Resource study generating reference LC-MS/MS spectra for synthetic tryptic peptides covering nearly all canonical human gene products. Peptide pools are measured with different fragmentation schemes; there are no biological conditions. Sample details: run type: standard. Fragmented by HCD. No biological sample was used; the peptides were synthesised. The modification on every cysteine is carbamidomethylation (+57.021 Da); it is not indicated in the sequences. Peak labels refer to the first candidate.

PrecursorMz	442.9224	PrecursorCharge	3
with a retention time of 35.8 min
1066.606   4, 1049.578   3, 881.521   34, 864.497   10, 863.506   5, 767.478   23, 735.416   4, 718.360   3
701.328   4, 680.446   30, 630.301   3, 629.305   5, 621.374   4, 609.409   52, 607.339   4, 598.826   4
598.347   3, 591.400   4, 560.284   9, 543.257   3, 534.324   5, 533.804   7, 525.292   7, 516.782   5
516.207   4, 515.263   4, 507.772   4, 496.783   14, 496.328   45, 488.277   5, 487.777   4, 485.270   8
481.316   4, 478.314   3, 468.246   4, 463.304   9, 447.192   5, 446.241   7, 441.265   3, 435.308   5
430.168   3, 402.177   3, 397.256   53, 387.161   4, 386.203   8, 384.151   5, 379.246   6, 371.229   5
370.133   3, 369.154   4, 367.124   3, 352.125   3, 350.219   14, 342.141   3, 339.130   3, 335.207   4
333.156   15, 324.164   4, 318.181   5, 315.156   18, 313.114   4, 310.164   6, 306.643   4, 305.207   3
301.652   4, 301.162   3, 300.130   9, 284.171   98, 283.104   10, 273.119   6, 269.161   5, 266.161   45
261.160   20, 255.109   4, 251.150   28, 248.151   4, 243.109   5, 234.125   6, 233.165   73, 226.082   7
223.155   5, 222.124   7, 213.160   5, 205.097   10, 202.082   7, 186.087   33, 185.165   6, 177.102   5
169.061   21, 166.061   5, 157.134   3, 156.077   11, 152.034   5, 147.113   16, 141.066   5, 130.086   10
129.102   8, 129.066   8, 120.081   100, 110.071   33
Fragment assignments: 147.113 y(1); 284.171 y(2); 397.256 y(3); 496.328 y(4); 609.409 y(5); 305.207 y(5)++; 680.446 y(6); 767.478 y(7); 881.521 y(8); 441.265 y(8)++; 1066.606 y(10); 533.804 y(10)++; 607.339 y(11)++; 261.160 b(2); 318.181 b(3); 446.241 b(4); 560.284 b(5); 129.102 y(1)-H2O; 130.086 y(1)-NH3; 266.161 y(2)-H2O; 379.246 y(3)-H2O; 478.314 y(4)-H2O; 863.506 y(8)-H2O; 864.497 y(8)-NH3; 496.783 y(9)-NH3++; 1049.578 y(10)-NH3; 525.292 y(10)-NH3++; 598.826 y(11)-NH3++; 543.257 b(5)-NH3; 629.305 b(6)-H2O; 701.328 b(7)-NH3; 233.165 a(2); 177.102 int(FG-CO); 185.165 int(LV-CO); 186.087 int(GQ); 202.082 int(NS); 205.097 int(FG); 213.160 int(LV); 223.155 int(IH-CO); 243.109 int(QN); 251.150 int(IH); 255.109 int(NSA-H2O); 273.119 int(NSA); 300.130 int(GQN); 333.156 int(FGQ); 350.219 int(VIH); 371.229 int(SALV); 386.203 int(NSAL); 387.161 int(GQNS); 463.304 int(LVIH); 110.071 H immonium; 120.081 F immonium
Possible peptides:
1) IFGQNSALVIHK: 99%
Molecular formula: C61H99N17O16; Precursor mass error: -0.2 ppm; Measured neutral mass: 1325.745 Da; Order taken from the database: none